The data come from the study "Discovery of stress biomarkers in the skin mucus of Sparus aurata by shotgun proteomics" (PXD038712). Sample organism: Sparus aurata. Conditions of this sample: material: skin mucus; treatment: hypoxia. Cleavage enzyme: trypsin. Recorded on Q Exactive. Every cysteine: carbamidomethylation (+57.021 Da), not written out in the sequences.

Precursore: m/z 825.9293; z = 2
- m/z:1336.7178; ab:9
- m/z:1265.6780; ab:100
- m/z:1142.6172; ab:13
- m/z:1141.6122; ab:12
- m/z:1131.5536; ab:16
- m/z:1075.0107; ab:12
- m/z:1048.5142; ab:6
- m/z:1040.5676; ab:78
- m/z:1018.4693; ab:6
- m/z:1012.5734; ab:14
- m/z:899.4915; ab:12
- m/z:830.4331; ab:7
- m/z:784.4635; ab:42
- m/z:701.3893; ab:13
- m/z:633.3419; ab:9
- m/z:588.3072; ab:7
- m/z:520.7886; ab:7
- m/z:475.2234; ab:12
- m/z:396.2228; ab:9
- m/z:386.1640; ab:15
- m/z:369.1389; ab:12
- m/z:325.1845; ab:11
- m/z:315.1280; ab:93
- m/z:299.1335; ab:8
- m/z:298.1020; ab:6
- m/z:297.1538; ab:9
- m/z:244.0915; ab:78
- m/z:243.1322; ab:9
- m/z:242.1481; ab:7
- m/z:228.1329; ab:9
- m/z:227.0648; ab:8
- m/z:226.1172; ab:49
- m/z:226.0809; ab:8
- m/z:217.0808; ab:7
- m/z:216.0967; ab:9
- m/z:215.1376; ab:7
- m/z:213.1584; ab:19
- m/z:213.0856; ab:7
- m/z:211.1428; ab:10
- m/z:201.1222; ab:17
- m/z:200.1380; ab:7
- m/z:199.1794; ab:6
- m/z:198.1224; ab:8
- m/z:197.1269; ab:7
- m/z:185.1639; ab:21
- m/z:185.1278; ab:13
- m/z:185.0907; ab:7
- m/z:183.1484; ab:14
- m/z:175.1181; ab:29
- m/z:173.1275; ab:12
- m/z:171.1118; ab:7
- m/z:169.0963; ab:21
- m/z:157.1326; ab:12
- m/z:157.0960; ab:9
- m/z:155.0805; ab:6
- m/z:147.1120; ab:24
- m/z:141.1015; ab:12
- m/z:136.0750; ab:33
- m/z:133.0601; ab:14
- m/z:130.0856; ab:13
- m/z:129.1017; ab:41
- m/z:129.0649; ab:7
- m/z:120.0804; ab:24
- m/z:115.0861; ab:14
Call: DQAAPQPLELLANDR
Confidence: 99%
Other candidates: none close
Precursor mass error: +4.1 ppm | Cleavages seen: 9 of 14 | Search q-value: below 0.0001 | Protein match: E3 SUMO-protein ligase RanBP2 (RANBP2, A0A671X3V7) | Protein's organism: Sparus aurata | Order not shown by the fragments: D1-Q2, P5-Q6, P7-L8, A12-D14
Peaks accounted for:
m/z 175.1181: y_1
m/z 475.2234: y_4
m/z 588.3072: y_5
m/z 701.3893: y_6
m/z 830.4331: y_7
m/z 1040.5676: y_9
m/z 520.7886: y_9(2+)
m/z 1265.6780: y_11
m/z 633.3419: y_11(2+)
m/z 1336.7178: y_12
m/z 244.0915: b_2
m/z 315.1280: b_3
m/z 386.1640: b_4
m/z 226.0809: b_2-H2O
m/z 227.0648: b_2-NH3
m/z 298.1020: b_3-NH3
m/z 369.1389: b_4-NH3
m/z 216.0967: a_2
m/z 141.1015: int AP-CO
m/z 157.1326: int LA-CO
m/z 169.0963: int AP
m/z 183.1484: int PL-CO
m/z 185.1278: int LA
m/z 198.1224: int PQ-CO
m/z 211.1428: int PL
m/z 215.1376: int LE-CO
m/z 226.1172: int PQ
m/z 243.1322: int LE
m/z 297.1538: int APQ